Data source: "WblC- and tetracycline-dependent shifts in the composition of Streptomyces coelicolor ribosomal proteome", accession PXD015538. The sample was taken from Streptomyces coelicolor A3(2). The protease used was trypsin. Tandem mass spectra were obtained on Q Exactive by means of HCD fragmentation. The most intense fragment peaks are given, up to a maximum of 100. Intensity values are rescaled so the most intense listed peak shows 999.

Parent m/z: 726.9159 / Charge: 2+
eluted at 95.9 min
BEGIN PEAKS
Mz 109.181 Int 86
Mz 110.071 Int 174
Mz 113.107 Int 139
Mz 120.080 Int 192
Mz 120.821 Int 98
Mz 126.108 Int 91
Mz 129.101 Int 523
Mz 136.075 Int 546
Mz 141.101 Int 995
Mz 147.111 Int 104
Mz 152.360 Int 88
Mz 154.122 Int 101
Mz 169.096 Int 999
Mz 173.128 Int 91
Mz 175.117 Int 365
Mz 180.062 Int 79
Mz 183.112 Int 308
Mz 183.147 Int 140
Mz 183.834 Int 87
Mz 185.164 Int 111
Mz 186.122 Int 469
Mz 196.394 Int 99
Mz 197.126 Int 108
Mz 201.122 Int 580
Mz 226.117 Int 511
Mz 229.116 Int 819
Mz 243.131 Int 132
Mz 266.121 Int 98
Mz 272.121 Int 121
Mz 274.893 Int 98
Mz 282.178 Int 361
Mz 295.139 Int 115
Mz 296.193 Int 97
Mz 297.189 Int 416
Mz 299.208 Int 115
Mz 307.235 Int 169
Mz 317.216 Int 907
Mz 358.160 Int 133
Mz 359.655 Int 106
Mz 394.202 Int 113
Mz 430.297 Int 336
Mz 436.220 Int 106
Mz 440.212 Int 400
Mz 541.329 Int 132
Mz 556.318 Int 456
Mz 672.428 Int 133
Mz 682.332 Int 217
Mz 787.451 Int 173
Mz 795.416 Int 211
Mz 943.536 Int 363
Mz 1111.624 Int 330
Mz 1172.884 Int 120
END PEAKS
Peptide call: LDLPAGVDIEIK(cam)L - 0.75
Precursor neutral mass: 1451.817 Da
Ion assignments:
- y2, 317.216
- y3, 430.297
- y5, 672.428
- y6, 787.451
- y8, 943.536
- y10, 1111.624
- y10++, 556.318
- b2, 229.116
- y2-H2O, 299.208
- y4-H2O, 541.329
- a2, 201.122
- int PAG, 226.117
- int GVD, 272.121
- int LPA, 282.178
- int DIE, 358.160
- int PAGVD, 440.212